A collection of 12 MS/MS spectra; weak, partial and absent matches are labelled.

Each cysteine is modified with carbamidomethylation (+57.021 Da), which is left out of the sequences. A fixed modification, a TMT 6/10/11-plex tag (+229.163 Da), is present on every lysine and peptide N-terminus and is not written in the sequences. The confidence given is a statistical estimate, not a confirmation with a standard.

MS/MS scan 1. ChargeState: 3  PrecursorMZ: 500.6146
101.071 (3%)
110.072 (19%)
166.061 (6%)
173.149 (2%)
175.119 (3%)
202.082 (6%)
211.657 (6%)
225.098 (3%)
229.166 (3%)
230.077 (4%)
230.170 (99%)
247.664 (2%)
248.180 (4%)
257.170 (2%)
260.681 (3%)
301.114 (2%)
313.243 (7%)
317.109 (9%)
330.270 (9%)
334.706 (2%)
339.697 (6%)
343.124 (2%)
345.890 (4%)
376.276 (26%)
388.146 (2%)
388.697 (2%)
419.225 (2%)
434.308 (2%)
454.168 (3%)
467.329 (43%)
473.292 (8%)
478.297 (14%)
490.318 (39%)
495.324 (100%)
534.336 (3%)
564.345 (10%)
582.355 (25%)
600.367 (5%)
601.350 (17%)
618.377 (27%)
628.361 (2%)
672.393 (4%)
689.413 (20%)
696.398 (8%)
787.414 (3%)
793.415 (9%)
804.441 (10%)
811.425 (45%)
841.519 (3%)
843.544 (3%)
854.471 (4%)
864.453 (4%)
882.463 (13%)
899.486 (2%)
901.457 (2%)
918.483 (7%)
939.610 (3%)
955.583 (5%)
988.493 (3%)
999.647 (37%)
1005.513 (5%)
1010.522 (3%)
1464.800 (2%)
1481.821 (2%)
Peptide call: unknown

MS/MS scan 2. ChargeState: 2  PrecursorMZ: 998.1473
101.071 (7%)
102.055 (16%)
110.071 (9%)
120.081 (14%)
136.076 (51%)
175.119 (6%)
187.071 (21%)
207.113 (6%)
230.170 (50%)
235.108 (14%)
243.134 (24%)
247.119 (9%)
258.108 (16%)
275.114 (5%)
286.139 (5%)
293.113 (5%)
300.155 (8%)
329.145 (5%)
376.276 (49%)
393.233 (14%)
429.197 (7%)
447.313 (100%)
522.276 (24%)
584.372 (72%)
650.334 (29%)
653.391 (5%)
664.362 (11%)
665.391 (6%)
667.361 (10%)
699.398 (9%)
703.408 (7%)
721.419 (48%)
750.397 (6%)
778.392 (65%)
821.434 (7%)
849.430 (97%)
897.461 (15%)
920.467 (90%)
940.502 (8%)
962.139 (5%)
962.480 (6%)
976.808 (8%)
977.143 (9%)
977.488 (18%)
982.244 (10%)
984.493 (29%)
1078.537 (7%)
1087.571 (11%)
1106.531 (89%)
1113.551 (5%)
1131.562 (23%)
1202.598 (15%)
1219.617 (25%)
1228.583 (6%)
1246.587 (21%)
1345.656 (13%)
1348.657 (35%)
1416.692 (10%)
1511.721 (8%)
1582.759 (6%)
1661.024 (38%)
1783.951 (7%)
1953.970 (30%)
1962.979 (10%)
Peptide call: no peptide assigned

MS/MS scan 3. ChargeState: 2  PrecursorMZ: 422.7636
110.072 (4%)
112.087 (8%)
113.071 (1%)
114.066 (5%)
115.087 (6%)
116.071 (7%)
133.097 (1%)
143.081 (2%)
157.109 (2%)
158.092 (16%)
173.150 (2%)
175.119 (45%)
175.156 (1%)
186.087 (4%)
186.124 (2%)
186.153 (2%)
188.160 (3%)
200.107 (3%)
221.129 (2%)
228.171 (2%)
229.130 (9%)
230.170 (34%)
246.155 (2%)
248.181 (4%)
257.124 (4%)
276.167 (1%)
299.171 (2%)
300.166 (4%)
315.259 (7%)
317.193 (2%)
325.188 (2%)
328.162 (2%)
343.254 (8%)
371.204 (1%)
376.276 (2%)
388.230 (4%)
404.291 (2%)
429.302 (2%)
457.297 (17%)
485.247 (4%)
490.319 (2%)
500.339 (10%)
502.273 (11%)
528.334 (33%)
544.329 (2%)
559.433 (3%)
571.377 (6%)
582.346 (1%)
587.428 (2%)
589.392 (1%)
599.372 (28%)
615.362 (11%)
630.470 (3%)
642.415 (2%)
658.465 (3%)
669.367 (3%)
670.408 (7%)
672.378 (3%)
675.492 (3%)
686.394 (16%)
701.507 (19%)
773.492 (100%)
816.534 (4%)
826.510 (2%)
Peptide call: no reliable match

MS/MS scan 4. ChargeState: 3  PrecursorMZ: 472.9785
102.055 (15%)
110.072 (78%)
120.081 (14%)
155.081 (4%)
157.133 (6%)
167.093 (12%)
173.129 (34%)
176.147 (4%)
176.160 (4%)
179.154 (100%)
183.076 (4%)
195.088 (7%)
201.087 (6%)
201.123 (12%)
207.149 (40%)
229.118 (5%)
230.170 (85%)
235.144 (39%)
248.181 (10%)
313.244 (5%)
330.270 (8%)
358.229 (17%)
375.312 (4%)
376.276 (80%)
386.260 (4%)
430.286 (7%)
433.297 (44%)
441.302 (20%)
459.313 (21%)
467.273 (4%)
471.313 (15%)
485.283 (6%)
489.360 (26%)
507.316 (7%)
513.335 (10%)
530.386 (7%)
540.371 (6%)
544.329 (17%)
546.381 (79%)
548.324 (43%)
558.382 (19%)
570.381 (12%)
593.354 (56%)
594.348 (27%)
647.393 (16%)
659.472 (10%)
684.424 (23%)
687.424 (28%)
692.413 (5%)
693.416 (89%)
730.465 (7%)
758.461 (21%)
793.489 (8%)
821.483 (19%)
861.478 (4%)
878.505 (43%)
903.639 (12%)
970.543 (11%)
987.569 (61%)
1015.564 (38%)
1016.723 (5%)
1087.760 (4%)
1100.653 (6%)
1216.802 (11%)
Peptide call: MARVAAVLK
P(correct): 30%
Alternatives: another sequence or form (prob. 70%)
Peaks accounted for:
230.170,whole tag
376.276,y1
489.360,y2
659.472,y4
687.424,b4
730.465,a5
758.461,b5

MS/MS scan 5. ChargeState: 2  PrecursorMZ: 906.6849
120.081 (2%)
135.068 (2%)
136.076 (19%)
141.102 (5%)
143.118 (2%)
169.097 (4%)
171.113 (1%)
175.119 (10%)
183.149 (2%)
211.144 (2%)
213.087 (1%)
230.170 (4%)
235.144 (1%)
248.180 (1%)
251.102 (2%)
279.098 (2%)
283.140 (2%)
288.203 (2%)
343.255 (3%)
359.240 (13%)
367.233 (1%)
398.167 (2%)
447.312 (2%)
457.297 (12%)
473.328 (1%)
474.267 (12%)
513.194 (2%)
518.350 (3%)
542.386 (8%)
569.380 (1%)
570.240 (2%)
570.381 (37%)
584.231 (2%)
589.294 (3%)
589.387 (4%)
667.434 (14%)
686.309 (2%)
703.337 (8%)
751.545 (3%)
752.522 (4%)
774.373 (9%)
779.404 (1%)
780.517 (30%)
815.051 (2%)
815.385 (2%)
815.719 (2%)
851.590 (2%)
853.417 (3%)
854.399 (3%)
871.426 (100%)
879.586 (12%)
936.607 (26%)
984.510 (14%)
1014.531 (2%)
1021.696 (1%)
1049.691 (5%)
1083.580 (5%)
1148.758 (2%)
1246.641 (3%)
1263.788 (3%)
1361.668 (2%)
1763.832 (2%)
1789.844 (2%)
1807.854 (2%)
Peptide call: unknown

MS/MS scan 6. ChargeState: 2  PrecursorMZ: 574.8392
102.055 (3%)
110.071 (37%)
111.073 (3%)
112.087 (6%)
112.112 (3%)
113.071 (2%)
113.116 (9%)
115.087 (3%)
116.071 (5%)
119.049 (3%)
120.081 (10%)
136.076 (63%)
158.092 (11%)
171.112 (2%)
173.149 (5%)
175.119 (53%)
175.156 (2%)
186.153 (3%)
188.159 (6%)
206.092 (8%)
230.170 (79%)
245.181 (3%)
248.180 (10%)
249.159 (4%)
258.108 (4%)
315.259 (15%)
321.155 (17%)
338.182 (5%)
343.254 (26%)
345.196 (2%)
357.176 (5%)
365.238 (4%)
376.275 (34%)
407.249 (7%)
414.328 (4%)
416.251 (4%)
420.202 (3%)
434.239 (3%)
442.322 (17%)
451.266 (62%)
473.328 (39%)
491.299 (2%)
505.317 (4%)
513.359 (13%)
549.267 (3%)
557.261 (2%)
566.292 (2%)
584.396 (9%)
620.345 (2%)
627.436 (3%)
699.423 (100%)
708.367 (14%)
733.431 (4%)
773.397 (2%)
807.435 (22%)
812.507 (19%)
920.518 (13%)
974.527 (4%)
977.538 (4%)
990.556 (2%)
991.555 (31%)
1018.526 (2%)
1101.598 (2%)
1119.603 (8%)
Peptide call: unidentified

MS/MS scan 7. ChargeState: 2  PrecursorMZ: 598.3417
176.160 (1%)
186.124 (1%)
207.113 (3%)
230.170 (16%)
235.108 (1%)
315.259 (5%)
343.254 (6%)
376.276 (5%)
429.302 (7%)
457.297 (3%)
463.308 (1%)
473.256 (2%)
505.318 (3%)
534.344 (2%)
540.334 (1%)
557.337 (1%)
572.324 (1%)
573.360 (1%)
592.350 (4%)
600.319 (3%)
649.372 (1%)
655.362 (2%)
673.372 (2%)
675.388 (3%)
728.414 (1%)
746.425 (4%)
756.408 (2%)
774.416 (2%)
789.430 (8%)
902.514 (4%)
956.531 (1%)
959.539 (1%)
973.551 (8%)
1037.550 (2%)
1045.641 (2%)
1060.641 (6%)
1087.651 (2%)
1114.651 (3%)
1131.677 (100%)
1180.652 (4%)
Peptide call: LADGSM(+15.99)K
P(correct): 50%
Alternatives: another sequence or form (prob. 50%)
Peaks accounted for:
230.170,whole tag
315.259,a1
343.254,b1
376.276,y1
655.362,b5-H2O
673.372,b5
756.408,b6-CH4SO
789.430,y6-CH4SO

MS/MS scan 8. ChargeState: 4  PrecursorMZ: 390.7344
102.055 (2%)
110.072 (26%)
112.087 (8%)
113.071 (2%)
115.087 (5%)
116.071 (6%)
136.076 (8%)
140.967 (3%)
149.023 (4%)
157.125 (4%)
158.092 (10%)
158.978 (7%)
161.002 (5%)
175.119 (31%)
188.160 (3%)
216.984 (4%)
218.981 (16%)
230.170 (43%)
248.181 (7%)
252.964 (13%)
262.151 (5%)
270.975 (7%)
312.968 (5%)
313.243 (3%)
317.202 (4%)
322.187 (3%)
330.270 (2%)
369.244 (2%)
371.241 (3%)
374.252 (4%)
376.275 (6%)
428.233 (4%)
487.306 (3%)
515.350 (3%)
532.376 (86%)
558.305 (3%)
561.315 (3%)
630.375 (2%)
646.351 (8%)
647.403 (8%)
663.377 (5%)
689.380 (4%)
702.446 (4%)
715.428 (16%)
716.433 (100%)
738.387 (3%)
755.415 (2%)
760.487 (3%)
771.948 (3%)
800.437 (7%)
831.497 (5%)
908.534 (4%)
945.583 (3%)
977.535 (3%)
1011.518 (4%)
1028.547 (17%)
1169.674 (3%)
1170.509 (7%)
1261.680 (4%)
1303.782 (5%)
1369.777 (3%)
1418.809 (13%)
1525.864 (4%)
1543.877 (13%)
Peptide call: RYNHLDKR
P(correct): 95%
Calculated mass: 1558.9098 Da
Peaks accounted for:
110.072,immonium H
112.087,immonium R-NH3
136.076,immonium Y
158.092,y1-NH3
175.119,y1
230.170,whole tag
515.350,y2-NH3
532.376,y2
630.375,y3-NH3
646.351,b3-NH3
647.403,y3
663.377,b3
760.487,y4
800.437,b4
1011.518,b6-NH3
1028.547,b6

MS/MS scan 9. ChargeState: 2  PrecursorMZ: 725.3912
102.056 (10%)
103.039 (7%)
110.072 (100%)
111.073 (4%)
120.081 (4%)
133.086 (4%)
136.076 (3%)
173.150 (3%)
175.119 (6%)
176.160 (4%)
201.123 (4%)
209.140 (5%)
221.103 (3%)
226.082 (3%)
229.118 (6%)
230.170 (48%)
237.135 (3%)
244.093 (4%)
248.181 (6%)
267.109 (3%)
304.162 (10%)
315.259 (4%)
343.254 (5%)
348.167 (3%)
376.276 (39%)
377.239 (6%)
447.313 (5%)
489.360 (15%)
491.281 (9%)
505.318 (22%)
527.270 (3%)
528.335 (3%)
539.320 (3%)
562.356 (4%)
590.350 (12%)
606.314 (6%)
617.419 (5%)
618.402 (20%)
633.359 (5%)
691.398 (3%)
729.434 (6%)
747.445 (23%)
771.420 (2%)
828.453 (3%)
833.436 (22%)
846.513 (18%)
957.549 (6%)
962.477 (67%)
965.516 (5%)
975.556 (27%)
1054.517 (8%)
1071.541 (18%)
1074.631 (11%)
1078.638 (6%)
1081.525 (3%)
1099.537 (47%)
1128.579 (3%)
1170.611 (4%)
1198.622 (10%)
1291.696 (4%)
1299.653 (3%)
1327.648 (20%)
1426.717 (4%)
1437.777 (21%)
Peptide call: not identified

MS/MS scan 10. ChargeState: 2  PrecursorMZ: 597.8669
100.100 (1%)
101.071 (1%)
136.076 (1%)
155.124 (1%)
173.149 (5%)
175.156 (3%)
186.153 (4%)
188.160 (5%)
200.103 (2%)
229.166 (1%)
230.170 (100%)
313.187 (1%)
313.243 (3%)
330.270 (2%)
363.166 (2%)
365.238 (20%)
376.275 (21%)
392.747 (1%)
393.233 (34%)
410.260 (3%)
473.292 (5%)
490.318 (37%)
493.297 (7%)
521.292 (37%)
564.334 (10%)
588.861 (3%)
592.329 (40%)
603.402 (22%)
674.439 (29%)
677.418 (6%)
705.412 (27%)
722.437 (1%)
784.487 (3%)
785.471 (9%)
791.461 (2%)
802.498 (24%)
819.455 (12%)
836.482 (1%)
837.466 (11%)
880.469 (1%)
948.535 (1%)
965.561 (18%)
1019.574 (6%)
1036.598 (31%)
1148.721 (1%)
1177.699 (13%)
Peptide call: LFNTGGK
P(correct): 25%
Alternatives: another sequence or form (prob. 75%)
Peaks accounted for:
230.170,whole tag
376.275,y1
473.292,y3-NH3
490.318,b2
588.861,prec-H2O(2+)
677.418,a4
705.412,b4
791.461,a6
819.455,b6

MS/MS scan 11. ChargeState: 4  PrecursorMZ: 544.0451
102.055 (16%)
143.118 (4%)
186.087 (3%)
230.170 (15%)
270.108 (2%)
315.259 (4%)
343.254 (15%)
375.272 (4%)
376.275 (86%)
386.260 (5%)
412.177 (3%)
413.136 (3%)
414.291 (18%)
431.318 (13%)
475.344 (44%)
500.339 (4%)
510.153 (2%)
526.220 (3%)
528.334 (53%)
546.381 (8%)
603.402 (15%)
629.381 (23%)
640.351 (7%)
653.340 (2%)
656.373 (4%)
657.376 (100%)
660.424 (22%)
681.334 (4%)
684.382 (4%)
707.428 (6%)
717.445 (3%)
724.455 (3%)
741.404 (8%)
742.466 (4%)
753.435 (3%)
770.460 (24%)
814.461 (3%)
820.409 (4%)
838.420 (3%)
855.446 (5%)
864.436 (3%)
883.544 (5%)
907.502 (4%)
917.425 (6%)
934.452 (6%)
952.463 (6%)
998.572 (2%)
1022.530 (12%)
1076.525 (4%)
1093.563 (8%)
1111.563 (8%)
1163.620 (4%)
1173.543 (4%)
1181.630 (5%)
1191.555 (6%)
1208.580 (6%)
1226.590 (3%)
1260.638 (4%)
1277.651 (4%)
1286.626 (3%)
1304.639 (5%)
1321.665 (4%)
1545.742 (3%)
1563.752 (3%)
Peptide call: no reliable match

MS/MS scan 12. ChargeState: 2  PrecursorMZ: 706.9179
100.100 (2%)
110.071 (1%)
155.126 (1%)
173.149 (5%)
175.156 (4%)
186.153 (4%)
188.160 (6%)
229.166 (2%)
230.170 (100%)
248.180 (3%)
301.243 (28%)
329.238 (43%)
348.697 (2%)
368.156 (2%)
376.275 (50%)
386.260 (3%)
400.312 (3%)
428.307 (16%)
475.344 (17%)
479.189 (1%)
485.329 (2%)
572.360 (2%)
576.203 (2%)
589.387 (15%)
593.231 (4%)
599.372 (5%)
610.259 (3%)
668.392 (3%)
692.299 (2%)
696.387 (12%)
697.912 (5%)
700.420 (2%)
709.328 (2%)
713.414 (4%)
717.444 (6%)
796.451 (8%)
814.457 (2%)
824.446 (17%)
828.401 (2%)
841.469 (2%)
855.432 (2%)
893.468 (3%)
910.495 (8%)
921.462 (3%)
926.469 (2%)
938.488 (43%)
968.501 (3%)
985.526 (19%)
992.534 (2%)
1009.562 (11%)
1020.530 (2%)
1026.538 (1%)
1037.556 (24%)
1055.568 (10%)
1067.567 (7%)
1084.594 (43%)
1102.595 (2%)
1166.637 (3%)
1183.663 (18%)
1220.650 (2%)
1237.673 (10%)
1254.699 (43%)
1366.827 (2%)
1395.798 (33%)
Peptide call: no peptide assigned

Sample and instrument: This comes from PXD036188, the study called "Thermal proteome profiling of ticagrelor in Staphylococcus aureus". The sample under study is from Staphylococcus aureus. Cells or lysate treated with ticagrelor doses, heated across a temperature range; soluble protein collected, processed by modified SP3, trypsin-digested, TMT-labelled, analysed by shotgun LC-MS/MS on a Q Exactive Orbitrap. Proteolysis: trypsin. The spectra were recorded on Q Exactive.